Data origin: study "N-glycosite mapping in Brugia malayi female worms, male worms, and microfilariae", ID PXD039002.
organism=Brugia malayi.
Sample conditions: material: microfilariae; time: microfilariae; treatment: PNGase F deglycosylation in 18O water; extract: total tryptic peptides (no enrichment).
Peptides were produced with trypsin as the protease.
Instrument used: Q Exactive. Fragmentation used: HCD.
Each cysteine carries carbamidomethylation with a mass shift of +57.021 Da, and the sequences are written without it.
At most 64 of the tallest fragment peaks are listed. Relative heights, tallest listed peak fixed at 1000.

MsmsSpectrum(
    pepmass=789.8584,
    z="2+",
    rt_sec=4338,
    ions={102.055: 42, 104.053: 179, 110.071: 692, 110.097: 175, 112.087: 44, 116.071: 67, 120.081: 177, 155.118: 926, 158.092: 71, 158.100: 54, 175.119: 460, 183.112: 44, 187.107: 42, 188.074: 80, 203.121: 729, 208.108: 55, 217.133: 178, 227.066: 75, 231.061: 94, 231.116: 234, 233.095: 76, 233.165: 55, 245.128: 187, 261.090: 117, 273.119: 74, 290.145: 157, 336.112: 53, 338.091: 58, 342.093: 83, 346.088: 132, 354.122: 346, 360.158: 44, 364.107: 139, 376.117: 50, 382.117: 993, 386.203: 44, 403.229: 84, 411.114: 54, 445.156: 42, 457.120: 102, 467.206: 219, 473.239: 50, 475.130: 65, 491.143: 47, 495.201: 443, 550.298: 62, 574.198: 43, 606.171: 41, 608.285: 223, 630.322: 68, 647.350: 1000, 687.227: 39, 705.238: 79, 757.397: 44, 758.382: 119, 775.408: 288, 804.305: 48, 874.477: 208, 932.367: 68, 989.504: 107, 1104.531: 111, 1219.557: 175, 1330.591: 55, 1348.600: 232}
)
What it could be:
1) VMEDDDVQPFLDR (0.99)
Modified residues: none; Monoisotopic mass: 1577.7032 Da; Error: -0.6 ppm; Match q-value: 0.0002; Stretches of unproven order: V1-M2
Marked peaks:
mz,ion
102.06,imm E
104.05,imm M
112.09,imm R-NH3
120.08,imm F
158.09,y1-NH3
175.12,y1
203.12,a2
217.13,int PF-CO
231.06,int DD
231.12,b2
233.10,int ME-CO
245.13,int PF
261.09,int ME
273.12,y2-NH3
290.15,y2
346.09,int DDD
360.16,b3
376.12,int MED
386.20,y3-NH3
403.23,y3
445.16,int DDDV
473.24,int PFLD
475.13,int EDDD
491.14,int MEDD
550.30,y4
630.32,y5-NH3
647.35,y5
687.23,b6-H2O
705.24,b6
757.40,y6-H2O
758.38,y6-NH3
775.41,y6
804.31,b7
874.48,y7
932.37,b8
989.50,y8
1104.53,y9
1219.56,y10
1330.59,y11-H2O
1348.60,y11